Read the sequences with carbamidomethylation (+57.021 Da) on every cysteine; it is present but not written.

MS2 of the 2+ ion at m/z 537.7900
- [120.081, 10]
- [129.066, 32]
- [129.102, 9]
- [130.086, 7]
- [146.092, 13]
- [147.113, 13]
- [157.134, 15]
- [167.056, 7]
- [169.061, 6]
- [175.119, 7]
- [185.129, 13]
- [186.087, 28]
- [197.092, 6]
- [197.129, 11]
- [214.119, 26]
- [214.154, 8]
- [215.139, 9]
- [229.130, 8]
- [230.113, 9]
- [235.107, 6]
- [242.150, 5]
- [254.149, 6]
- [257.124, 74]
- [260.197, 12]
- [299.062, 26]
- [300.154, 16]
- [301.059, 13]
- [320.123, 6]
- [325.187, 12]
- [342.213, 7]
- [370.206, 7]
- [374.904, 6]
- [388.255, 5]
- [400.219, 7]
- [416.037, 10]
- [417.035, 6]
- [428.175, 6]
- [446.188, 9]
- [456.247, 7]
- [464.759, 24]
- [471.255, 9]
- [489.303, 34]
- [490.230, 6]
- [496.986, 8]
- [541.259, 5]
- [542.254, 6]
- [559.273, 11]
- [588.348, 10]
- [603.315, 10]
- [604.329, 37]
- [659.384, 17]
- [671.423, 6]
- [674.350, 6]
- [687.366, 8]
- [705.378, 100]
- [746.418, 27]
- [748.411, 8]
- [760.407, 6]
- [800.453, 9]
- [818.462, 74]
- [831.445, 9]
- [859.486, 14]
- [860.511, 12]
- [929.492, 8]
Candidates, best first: {"AGQLTDTQIK": "90%"}
Modifications: none | Molecular formula: C45H79N13O17 | Calculated monoisotopic mass: 1073.5717 Da | Share of listed intensity explained: 60% | Bonds covered: 8 of 9 | Measured neutral mass: 1073.565 Da | Residues whose order the peaks leave open: A1-G2
Interpreted peaks: 705.38 [y6]; 818.46 [y7]; 257.12 [b3]; 604.33 [y5]; 489.30 [y4]; 129.07 [b2]; 186.09 [internal GQ]; 464.76 [y8-H2O^2]; 147.11 [y1]; 260.20 [y2]; 197.13 [internal LT-H2O]; 215.14 [internal LT]; 446.19 [internal TDTQ]; 230.11 [internal TQ]; 471.26 [b5]; 800.45 [y7-H2O]; 129.10 [y1-H2O]; 229.13 [a3]; 687.37 [y6-H2O]; 929.49 [y8-NH3]; 214.15 [internal QL-CO]; 342.21 [a4]; 130.09 [y1-NH3]; 370.21 [b4]; 400.22 [internal GQLT]; 388.26 [y3]; 242.15 [internal QL]

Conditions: The sample was taken from Homo sapiens. The technique used to fragment the peptides was HCD.